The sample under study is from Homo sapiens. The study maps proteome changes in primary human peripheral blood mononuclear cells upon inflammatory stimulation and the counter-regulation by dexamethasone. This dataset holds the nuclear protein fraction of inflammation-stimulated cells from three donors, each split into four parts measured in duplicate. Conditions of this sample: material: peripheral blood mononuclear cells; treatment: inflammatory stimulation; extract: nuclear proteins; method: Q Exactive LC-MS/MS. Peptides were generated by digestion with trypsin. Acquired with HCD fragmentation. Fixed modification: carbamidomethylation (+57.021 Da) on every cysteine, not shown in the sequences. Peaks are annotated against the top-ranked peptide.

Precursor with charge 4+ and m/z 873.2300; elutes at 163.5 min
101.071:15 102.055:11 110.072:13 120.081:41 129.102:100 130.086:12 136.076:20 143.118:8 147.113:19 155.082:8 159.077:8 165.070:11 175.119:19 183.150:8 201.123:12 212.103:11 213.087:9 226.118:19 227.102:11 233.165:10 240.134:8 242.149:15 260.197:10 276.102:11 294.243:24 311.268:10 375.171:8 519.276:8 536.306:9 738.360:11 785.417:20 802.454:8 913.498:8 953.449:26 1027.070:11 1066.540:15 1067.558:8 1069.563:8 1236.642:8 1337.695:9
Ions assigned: 147.113 -> y1; 536.306 -> y5; 738.360 -> y7; 953.449 -> y9; 1066.540 -> y10; 1236.642 -> y12; 1337.695 -> y13; 785.417 -> b7; 913.498 -> b8; 1027.070 -> b18++; 129.102 -> y1-H2O; 130.086 -> y1-NH3; 519.276 -> y5-NH3; 120.081 -> b2-NH3++; 101.071 -> Q immonium; 102.055 -> E immonium
Candidate peptides:
1) VRTELADKVTKLQVELDNVTGLLSQSDSKSSK at M+1: 90%
Calculated mass: 3487.8734 Da; Matched intensity: 54%; Taxon: Homo sapiens; Neutral mass: 3488.891 Da (M+1 peak)